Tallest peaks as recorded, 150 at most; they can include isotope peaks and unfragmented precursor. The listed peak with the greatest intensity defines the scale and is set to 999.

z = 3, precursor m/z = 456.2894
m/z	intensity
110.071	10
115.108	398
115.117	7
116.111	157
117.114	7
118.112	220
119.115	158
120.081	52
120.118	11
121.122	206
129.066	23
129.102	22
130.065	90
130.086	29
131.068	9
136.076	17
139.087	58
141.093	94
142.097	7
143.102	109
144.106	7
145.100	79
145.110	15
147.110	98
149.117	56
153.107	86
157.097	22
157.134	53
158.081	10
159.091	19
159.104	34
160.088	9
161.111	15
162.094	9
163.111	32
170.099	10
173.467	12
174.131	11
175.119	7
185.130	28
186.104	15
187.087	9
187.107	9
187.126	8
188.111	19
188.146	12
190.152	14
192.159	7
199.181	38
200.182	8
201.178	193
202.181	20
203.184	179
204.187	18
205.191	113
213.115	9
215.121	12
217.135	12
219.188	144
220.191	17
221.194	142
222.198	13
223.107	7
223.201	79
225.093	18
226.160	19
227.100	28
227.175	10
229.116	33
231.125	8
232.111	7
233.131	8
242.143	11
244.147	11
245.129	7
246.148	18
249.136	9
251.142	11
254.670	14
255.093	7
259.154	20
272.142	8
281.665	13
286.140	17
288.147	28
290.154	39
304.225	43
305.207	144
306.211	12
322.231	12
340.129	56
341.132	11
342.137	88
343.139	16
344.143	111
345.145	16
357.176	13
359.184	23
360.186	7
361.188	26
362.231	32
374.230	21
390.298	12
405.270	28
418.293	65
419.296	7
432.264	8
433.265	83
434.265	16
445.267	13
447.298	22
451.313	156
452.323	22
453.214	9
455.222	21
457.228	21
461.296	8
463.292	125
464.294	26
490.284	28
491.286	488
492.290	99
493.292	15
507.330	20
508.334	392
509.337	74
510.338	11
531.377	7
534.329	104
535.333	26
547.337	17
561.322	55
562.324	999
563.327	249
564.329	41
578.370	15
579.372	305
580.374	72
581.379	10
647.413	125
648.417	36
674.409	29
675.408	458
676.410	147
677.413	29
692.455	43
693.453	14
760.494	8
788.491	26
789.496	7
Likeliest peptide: (itraq8)-WALIAGK(itraq8)
Assignment confidence: 0.95
Mods: an iTRAQ 8-plex tag on the N-terminus and an iTRAQ 8-plex tag on K7; Calculated monoisotopic mass: 1365.8594 Da; Precursor error: -9.5 ppm; Explained intensity: 62%; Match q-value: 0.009; Observed mass: 1365.846 Da
Annotation: reporter = 115.11; reporter = 115.12; reporter = 116.11; reporter = 117.11; reporter = 118.11; reporter = 119.12; reporter = 120.12; reporter = 121.12; internal AG = 129.07; W immonium = 159.09; internal LI-CO = 199.18; internal LI-CO+i = 200.18; y1^2 = 226.16; internal LI = 227.18; y2^2 = 254.67; intact tag = 305.21; intact tag+i = 306.21; y1 = 451.31; a1 = 463.29; a1+i = 464.29; b1 = 491.29; b1+i = 492.29; b1+2i = 493.29; y2 = 508.33; y2+i = 509.34; y2+2i = 510.34; a2 = 534.33; a2+i = 535.33; b2 = 562.32; b2+i = 563.33; b2+2i = 564.33; y3 = 579.37; y3+i = 580.37; y3+2i = 581.38; a3 = 647.41; a3+i = 648.42; b3 = 675.41; b3+i = 676.41; b3+2i = 677.41; y4 = 692.46; y4+i = 693.45; a4 = 760.49; b4 = 788.49; b4+i = 789.50

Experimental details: Biological source: Sus scrofa domesticus. The sample: run type: fraction series; strain: Duroc x Landrace x Large White crossbred; material: longissimus dorsi skeletal muscle; multiplexed diets: control (1.31% lysine), lysine deficiency (0.83% lysine), lysine rescue, pooled reference; fraction: 12. Proteins were cut into peptides with trypsin. Instrument used: Orbitrap Fusion. Fragmentation used: HCD.